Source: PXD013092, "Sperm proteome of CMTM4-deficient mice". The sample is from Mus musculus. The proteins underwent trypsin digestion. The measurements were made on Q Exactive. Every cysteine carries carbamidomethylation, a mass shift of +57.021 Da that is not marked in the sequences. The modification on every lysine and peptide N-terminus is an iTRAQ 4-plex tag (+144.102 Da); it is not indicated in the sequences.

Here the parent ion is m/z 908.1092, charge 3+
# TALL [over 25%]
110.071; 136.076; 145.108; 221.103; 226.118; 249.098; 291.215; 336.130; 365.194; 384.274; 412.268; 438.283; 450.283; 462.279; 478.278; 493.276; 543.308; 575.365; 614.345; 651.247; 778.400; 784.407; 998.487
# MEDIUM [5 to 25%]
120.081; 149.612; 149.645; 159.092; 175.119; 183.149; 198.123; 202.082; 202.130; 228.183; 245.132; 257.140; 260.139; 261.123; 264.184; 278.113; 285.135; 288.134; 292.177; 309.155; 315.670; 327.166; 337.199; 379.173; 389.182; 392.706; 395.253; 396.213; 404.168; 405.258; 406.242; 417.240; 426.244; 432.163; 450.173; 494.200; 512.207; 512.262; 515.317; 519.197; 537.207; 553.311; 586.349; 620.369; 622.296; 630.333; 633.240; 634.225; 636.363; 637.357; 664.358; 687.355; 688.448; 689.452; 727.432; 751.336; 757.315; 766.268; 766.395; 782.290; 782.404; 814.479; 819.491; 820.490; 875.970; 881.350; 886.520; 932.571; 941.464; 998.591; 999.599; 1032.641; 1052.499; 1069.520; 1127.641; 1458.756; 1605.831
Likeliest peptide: GYIWNYGAIPQTWEDPGHSDK
Match confidence: secure, 99%
Modified residues: only the fixed ones
Mass error: -0.3 ppm
From protein: Inorganic pyrophosphatase (Ppa1, Q9D819)
Species: Mus musculus
Order taken from the database: I9-D15
Peak annotations:
784.407 → y6
291.215 → y1
778.400 → b5
478.278 → b3
365.194 → b2
998.487 → b7
493.276 → y3
145.108 → tag ion
110.071 → imm. H
136.076 → imm. Y
450.283 → a3
664.358 → b4
941.464 → b6
159.092 → imm. W
1069.520 → b8
337.199 → a2
202.130 → b1
630.333 → y4
327.166 → int. PQT
766.395 → y6-H2O
687.355 → y5
494.200 → int. PGHSD
406.242 → y2
636.363 → a4
392.706 → y6^2+
315.670 → y4^2+
309.155 → int. PQT-H2O
757.315 → int. PQTWED
379.173 → int. PGHS
1052.499 → b8-NH3